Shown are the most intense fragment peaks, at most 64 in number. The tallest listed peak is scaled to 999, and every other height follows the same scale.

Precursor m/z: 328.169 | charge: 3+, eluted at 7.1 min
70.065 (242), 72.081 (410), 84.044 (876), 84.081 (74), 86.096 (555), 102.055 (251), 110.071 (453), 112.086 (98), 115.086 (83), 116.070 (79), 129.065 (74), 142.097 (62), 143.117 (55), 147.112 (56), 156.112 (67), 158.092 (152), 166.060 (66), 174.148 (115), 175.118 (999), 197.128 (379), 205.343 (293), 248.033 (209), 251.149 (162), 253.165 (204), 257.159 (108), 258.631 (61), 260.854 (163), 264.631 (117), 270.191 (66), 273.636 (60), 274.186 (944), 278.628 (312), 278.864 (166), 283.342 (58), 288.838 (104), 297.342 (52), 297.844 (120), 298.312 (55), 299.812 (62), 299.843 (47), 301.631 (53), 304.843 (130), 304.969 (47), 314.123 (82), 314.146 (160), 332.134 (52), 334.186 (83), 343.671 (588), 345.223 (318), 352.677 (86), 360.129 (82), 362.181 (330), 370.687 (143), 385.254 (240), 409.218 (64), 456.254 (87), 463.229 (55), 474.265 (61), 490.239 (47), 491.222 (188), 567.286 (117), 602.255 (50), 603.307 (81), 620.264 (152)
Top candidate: ELHEEAVR
Confidence: very high
Modified residues: none | Share of listed intensity explained: 54% | Bond coverage: 6 of 7 | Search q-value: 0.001 | Taxon: Mus musculus | Observed mass: 981.485 Da
Fragment assignments:
72.081	Imm-V
84.044	Imm-E-H2O
86.096	Imm-L/I
102.055	a1
110.071	Imm-H
112.086	Imm-R-NH3
158.092	y1-NH3
175.118	y1
251.149	internal LH
257.159	y2-NH3
274.186	y2
345.223	y3
362.181	b3-H2O
370.687	y6 2+
456.254	y4-H2O
474.265	y4
491.222	b4-H2O
603.307	y5
620.264	b5-H2O

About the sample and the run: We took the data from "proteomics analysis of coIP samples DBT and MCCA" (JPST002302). The biological source of the sample is Mus musculus. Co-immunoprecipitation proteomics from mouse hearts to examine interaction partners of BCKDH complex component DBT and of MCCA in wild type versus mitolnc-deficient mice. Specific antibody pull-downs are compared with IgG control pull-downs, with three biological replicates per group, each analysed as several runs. The sample: genotype: wild type; treatment: anti-DBT antibody pull-down. Protein cleavage by trypsin. Which instrument and fragmentation? Q Exactive and HCD.